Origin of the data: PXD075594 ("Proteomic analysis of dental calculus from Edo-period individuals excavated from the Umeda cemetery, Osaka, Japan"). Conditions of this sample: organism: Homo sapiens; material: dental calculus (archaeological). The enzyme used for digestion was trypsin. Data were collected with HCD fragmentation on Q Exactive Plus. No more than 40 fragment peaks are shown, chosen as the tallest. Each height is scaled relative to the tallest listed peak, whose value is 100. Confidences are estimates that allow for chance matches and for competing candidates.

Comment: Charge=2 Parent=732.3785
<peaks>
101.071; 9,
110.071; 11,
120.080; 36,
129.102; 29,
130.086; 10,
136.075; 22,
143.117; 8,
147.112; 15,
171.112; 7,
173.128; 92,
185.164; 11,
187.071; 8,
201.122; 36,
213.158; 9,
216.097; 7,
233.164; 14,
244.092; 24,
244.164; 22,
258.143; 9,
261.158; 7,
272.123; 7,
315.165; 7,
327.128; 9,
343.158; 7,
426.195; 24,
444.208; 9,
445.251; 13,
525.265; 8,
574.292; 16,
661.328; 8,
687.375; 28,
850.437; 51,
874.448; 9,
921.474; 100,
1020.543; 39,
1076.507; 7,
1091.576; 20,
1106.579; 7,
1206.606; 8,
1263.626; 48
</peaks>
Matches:
1. TVGDAVAYIERAQA | very high, 99%
Mods: none
Monoisotopic mass: 1462.7416 Da
Mass error: +0.6 ppm
Matched intensity: 73%
Backbone bonds with an ion: 9 of 13
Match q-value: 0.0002
Neutral mass: 1462.742 Da
Order not shown by the fragments: T1-V2, R11-A14
Labelled peaks:
imm Q	101.071
imm Y	136.075
int. AV-28	143.117
int. AV	171.112
a2	173.128
int. DA	187.071
b2	201.122
int. GDA	244.092
b3	258.143
y3-17	272.123
int. VGDA	343.158
b5-18	426.195
b5	444.208
y4	445.251
b6-18	525.265
y5	574.292
y6	687.375
y7	850.437
y8	921.474
y9	1020.543
y10	1091.576
y11	1206.606
y12	1263.626